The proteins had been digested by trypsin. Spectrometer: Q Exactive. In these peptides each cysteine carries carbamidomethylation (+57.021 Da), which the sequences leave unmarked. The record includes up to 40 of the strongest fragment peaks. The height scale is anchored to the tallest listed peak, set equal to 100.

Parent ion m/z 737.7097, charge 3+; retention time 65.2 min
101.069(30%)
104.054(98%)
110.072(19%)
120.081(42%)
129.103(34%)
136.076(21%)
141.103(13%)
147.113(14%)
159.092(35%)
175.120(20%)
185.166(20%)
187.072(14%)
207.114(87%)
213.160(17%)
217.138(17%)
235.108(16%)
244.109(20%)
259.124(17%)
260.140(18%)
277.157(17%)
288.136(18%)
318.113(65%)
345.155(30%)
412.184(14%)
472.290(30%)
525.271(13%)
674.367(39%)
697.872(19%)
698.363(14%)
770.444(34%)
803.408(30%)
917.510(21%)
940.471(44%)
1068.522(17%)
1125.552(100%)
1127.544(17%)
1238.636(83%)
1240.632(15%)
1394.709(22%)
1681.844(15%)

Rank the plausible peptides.
ADMLVTWGVLGGAHEAMPTVR, confident

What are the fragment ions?
1125.552: y11, 104.054: imm M, 1238.636: y12, 318.113: b3, 940.471: y8, 674.367: y6, 159.092: imm W, 345.155: internal TWG, 472.290: y4, 803.408: y7, 1394.709: y14, 175.120: y1, 185.166: internal LV-28, 244.109: internal WG, 697.872: y14^2, 110.072: imm H, 288.136: internal TW, 260.140: internal TW-28, 213.160: internal LV, 1068.522: y10, 1681.844: y16, 187.072: b2

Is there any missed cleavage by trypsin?
No.

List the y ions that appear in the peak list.
y1, y4, y6, y7, y8, y10, y11, y12, y14 and y16.

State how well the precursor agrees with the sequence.
Taking 737.7065 as the calculated m/z, the error equals +4.4 ppm.